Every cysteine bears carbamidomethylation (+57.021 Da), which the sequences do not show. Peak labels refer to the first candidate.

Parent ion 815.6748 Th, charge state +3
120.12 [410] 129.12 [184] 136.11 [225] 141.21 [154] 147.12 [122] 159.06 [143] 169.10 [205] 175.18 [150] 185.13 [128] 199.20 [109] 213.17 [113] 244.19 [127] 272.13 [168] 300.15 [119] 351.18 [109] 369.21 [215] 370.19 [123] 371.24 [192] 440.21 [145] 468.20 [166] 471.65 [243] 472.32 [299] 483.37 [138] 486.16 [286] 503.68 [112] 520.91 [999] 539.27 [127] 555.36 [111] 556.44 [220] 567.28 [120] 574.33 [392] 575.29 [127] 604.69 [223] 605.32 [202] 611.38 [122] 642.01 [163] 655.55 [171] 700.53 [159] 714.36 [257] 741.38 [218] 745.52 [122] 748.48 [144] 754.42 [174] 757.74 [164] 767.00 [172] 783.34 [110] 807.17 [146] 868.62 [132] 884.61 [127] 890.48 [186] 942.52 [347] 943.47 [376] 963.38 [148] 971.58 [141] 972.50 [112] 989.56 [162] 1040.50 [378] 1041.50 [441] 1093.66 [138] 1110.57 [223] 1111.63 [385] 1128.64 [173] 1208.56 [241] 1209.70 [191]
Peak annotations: none made
Ranked matches: no confident match

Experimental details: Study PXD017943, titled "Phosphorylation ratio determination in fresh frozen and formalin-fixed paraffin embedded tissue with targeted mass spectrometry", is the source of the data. Taxon: Homo sapiens. Tandem mass spectra were obtained on Orbitrap Fusion Lumos. Expect fragment mass errors of up to 0.5 m/z.